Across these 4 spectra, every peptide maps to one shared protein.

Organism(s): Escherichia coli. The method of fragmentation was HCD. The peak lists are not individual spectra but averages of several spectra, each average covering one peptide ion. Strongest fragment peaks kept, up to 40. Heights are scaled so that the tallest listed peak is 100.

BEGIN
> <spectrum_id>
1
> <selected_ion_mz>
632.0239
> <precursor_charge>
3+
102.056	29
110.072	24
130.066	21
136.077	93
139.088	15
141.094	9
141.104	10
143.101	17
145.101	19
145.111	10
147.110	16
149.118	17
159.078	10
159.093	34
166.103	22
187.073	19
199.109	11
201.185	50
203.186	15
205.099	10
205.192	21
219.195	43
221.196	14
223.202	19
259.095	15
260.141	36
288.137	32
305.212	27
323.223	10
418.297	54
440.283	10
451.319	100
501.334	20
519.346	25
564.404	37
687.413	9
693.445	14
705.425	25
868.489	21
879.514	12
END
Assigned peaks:
m/z 451.319: y1
m/z 136.077: immonium Y
m/z 418.297: b1
m/z 564.404: y2
m/z 260.141: internal TW-CO
m/z 159.093: immonium W
m/z 288.137: internal TW
m/z 102.056: immonium E
m/z 305.212: whole tag
m/z 705.425: b3
m/z 519.346: b2
m/z 868.489: b4
m/z 501.334: b2-H2O
m/z 187.073: internal GE
m/z 259.095: internal EE
m/z 693.445: y3
m/z 879.514: y5
m/z 205.099: internal FG
m/z 159.078: internal GE-CO
m/z 687.413: b3-H2O
Candidate peptides:
  [iTRAQ8plex]-LTWYFGEELK[iTRAQ8plex]: 99%

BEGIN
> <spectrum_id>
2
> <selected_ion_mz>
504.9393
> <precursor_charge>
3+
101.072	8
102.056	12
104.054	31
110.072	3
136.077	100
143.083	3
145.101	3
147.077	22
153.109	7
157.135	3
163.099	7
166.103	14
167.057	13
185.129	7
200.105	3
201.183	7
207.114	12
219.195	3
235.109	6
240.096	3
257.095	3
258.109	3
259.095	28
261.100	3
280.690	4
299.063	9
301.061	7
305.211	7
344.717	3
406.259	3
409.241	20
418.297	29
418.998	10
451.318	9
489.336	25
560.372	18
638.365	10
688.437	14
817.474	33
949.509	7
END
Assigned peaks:
m/z 136.077: immonium Y
m/z 817.474: b5
m/z 104.054: immonium M
m/z 418.297: b1
m/z 489.336: b2
m/z 147.077: y2
m/z 560.372: b3
m/z 688.437: b4
m/z 102.056: immonium E
m/z 207.114: internal AY-CO
m/z 101.072: immonium Q
m/z 305.211: whole tag
m/z 185.129: internal LA
m/z 235.109: internal AY
m/z 157.135: internal LA-CO
m/z 258.109: internal QE
m/z 240.096: internal QE-H2O
m/z 200.105: internal AQ
m/z 143.083: internal AA
Candidate peptides:
  [iTRAQ8plex]-LAAQEMLAAYAG: 99%

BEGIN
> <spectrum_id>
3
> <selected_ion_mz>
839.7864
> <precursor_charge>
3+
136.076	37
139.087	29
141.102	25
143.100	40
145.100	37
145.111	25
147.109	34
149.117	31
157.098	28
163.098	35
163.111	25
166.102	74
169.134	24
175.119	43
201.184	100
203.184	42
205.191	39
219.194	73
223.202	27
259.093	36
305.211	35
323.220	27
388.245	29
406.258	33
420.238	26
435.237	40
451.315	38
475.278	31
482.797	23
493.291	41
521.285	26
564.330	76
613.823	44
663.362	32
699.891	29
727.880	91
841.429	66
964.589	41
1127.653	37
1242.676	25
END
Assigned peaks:
m/z 564.330: y6(2+)
m/z 175.119: y1
m/z 964.589: y5
m/z 493.291: b2
m/z 435.237: y3
m/z 136.076: immonium Y
m/z 1127.653: y6
m/z 305.211: whole tag
m/z 406.258: b1
m/z 475.278: b2-H2O
m/z 699.891: y9(2+)
m/z 1242.676: y7
m/z 482.797: y5(2+)
Candidate peptides:
  [iTRAQ8plex]-TSPVSDLDGVDYPK[iTRAQ8plex]PYR: 99%

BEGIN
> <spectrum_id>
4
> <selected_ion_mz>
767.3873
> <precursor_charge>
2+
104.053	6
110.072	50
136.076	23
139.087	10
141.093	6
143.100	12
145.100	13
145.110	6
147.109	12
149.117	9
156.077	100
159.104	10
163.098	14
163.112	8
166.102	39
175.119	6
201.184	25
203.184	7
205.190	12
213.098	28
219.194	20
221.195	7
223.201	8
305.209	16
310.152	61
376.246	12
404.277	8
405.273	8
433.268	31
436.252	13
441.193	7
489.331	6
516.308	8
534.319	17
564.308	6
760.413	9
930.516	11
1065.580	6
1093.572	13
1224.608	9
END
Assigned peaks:
m/z 156.077: y1
m/z 310.152: y3
m/z 110.072: immonium H
m/z 433.268: b1
m/z 213.098: y2
m/z 136.076: immonium Y
m/z 534.319: b2
m/z 305.209: whole tag
m/z 1093.572: b7
m/z 930.516: b6
m/z 1224.608: b8
m/z 760.413: b4
m/z 405.273: a1
m/z 516.308: b2-H2O
m/z 441.193: y4
m/z 104.053: immonium M
m/z 1065.580: a7
Candidate peptides:
  [iTRAQ8plex]-QTPEIGYMPGH: 99%

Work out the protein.
Protein/nucleic acid deglycase 1 (hchA, P31658).

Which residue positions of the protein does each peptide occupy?
TSPVSDLDGVDYPKPYR (30-46), QTPEIGYMPGH (216-226), LTWYFGEELK (227-236), LAAQEMLAAYAG (272-283).

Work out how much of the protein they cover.
50 out of 283 residues (18%).